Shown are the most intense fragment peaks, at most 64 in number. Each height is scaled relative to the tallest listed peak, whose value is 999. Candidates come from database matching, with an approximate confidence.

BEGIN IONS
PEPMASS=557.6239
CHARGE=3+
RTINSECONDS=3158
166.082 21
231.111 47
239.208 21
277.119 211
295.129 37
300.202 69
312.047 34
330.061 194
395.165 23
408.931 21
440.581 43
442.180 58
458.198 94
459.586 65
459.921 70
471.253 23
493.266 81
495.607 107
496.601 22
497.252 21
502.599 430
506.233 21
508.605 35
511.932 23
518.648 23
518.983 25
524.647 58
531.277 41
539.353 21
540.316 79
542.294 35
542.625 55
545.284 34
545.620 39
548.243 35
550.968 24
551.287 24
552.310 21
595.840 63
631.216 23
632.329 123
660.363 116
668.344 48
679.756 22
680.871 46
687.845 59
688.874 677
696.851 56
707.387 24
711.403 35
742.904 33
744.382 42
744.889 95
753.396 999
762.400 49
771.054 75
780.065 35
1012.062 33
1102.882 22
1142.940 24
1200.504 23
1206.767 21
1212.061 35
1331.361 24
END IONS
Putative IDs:
1. ADAHKGRKNEGVIEF | 90%
Formula: C72H115N23O23; Precursor error: -2.2 ppm; Share of listed intensity explained: 47%; Bond coverage: 6 of 14; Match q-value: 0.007; Organism: Homo sapiens; Order not fixed by the main ion series: A1-D2, K5-V12
Ion assignments:
277.119 → y2-H2O
295.129 → y2
395.165 → b4
495.607 → y13 3+
506.233 → b5-NH3
545.284 → b10-H2O 2+
632.329 → b12 2+
688.874 → b13 2+
707.387 → y12 2+
742.904 → y13 2+
744.889 → b14-NH3 2+
753.396 → b14 2+

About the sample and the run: The sample was taken from Homo sapiens. Sample details: material: peripheral blood mononuclear cells; clinical group: acute myeloid leukemia; extract: HLA-bound peptides (immunoprecipitation). The peptides under study were measured in the absence of a protease digestion step. Spectra were acquired by CID fragmentation.